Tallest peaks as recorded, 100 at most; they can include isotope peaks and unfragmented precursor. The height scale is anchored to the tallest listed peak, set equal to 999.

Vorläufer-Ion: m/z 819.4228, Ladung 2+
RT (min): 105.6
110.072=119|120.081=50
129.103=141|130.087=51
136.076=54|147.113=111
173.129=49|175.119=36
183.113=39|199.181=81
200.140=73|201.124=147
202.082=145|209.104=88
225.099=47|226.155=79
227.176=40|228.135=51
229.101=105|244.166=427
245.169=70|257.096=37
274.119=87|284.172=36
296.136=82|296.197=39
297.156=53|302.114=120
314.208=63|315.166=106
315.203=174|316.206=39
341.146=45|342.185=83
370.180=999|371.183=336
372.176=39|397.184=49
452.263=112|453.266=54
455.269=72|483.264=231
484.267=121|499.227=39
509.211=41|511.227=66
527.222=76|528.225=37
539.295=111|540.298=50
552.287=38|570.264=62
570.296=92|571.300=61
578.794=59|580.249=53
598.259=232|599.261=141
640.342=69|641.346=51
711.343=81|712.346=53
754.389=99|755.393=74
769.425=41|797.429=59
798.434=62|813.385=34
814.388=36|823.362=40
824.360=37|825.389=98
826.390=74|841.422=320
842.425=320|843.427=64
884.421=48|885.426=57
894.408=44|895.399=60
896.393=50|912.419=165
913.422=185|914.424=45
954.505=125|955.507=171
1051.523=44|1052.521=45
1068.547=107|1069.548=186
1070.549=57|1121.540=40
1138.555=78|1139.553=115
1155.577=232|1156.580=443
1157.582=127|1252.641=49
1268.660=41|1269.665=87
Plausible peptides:
1. C[Pyro-carbamidomethyl]ILLSNLSNTSHAPK 75%
Precursor neutral mass: 1636.831 Da
Peak assignments: b3+ (370.180), y2+ (244.166), b3+ 13C (371.183), y8+ (841.422), y8+ 13C (842.425), y11+ (1155.577), b4+ (483.264), y3+ (315.203), internal LS (201.124), internal SN (202.082), y1-H2O+ (129.103), y9+ (954.505), b4+ 13C (484.267), immonium H (110.072), y4+ (452.263), y5+ (539.295), y1+ (147.113), y10+ (1068.547), internal LSN (315.166), a2+ (229.101), y7+ (754.389), b5+ (570.296), internal HA (209.104), a3+ (342.185), internal SHA (296.136), internal IL-CO (199.181), y2-H2O+ (226.155), y11-NH3+ (1138.555), y7+ 13C (755.393), internal NL-CO (200.140), a4+ (455.269), y2+ 13C (245.169), y6+ (640.342), y8+ 13C2 (843.427), internal LLS (314.208), b5+ 13C (571.300), b7+ (797.429), y4+ 13C (453.266), internal LSN-H2O (297.156), y6+ 13C (641.346), y1-NH3+ (130.087), internal NL (228.135), y5+ 13C (540.298), internal TSHA (397.184), internal LS-CO (173.129), internal SH (225.099), y10-NH3+ 13C (1052.521), y10-NH3+ (1051.523), a7+ (769.425), y12+ (1268.660), internal IL (227.176), internal LLS-H2O (296.197), y3+ 13C (316.206), internal LS-H2O (183.113), b5-H2O+ (552.287), b2+ (257.096)

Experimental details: Sample: Mus musculus. Conditions of this sample: strain: C57BL/6J; material: isolated lung alveolar type 2 cells; genotype: wild type (WT/CreERT). The protein sample was treated with trypsin for digestion. For these measurements the instrument was Q Exactive HF and fragmentation was done by HCD.